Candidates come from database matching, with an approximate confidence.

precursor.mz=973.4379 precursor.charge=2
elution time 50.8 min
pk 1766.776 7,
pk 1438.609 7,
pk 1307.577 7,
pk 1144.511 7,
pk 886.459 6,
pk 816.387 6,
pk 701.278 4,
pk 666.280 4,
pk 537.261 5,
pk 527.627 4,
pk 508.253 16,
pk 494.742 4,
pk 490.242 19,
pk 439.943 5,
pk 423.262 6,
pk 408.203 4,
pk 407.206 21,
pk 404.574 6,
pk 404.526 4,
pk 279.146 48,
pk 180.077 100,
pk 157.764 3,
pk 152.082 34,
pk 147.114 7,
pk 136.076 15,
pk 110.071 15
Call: (+42.01)-HVQTMYEEAYNDYLK
Estimated confidence: near certain, 99%
Formula: C87H124N20O29S
Calculated monoisotopic mass: 1944.8564 Da
Explained intensity: 85%
Bond coverage: 8 of 14
Precursor neutral mass: 1944.861 Da
Fragment assignments:
| m/z | ion |
|---|---|
| 147.114 | y1 |
| 423.262 | y3 |
| 1144.511 | y9 |
| 1307.577 | y10 |
| 1438.609 | y11 |
| 1766.776 | y14 |
| 180.077 | b1 |
| 279.146 | b2 |
| 407.206 | b3 |
| 508.253 | b4 |
| 490.242 | b4-H2O |
| 152.082 | a1 |
| 110.071 | H immonium |
| 136.076 | Y immonium |

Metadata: Sample origin: Homo sapiens. Enzymatic digestion was performed using trypsin. The spectra were recorded with HCD fragmentation.